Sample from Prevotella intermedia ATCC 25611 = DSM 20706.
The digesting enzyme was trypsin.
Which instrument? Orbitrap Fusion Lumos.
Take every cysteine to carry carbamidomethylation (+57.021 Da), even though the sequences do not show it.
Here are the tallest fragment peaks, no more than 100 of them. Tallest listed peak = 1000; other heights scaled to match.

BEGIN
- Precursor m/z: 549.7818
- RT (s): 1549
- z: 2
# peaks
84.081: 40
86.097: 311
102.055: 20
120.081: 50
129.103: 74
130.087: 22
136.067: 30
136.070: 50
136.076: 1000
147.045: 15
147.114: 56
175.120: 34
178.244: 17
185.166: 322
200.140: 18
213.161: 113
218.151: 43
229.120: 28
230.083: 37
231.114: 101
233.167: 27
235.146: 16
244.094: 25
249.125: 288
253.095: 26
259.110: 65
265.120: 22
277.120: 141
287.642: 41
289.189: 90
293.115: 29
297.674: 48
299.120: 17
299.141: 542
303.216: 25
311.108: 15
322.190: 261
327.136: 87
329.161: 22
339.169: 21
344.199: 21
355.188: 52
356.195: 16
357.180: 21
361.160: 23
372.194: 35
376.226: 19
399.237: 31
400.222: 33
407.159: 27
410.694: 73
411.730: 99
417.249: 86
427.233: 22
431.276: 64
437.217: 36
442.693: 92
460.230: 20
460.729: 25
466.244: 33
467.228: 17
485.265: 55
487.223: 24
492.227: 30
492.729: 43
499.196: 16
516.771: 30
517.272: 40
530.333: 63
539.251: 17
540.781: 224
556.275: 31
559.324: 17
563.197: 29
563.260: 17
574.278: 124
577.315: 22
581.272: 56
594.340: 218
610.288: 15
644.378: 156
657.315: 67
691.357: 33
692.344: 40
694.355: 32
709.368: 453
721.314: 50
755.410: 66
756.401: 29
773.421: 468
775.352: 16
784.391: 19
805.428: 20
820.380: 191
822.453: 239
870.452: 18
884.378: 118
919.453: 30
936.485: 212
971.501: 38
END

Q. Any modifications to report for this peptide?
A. No reportable modification.

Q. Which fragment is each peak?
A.
84.081,Imm-K-NH3
86.097,Imm-L/I
102.055,a1+
120.081,Imm-F
129.103,y1-H2O+
130.087,y1-NH3+
136.076,Imm-Y
147.114,y1+
229.120,internal ID
249.125,a2+
259.110,b2-H2O+
277.120,b2+
297.674,y4++
303.216,y2+
355.188,y5++
372.194,b3-H2O+
407.159,internal DYQ
411.730,y6++
431.276,y3+
485.265,y7++
487.223,b4-H2O+
539.251,internal FIDY
540.781,prec-H2O++
563.260,internal DYQR
577.315,y4-NH3+
594.340,y4+
691.357,y5-H2O+
692.344,y5-NH3+
709.368,y5+
805.428,y6-NH3+
822.453,y6+

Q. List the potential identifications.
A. EFIDYQRK
How sure: very strong
Not ruled out: n/a
Looks chimeric with: LVYM[+15.9949]HDFR, charge 2, m/z 548.77; its peaks: y1+ 175.120, b2+ 213.161, y2+ 322.190, b3+ 376.226, y3+ 437.217, y4+ 574.278, y5+ 721.314, b6+ 775.352, y6+ 884.378